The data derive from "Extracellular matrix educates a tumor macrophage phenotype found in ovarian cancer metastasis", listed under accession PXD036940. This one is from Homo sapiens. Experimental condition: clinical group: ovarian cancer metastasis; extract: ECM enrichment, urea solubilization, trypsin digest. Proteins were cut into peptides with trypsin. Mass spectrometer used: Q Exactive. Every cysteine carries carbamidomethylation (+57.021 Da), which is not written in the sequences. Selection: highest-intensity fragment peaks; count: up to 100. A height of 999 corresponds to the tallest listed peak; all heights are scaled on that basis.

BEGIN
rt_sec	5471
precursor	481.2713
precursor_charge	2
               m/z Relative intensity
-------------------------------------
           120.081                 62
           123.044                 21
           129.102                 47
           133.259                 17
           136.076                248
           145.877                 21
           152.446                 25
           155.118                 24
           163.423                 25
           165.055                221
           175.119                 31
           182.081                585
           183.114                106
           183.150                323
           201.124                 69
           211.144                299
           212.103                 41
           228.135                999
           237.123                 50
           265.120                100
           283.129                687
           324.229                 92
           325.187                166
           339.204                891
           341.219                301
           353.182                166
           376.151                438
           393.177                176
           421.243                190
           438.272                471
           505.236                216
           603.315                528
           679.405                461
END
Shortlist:
1) INLPIQTY (very high)
Modified residues: none | Chemical formula: C45H72N10O13 | Theoretical neutral mass: 960.5280 Da | Precursor error: +0.0 ppm | Taxon: Homo sapiens | Precursor neutral mass: 960.528 Da | Order not fixed by the main ion series: I1-N2, I5-Q6
Fragment annotation: 182.08 = y1, 283.13 = y2, 228.14 = b2, 341.22 = b3, 438.27 = b4, 265.12 = y2-H2O, 393.18 = y3-H2O, 603.32 = y5-H2O, 421.24 = b4-NH3, 183.15 = internal LP-CO, 211.14 = internal LP, 324.23 = internal LPI, 325.19 = internal NLP, 339.20 = internal PIQ, 136.08 = imm. Y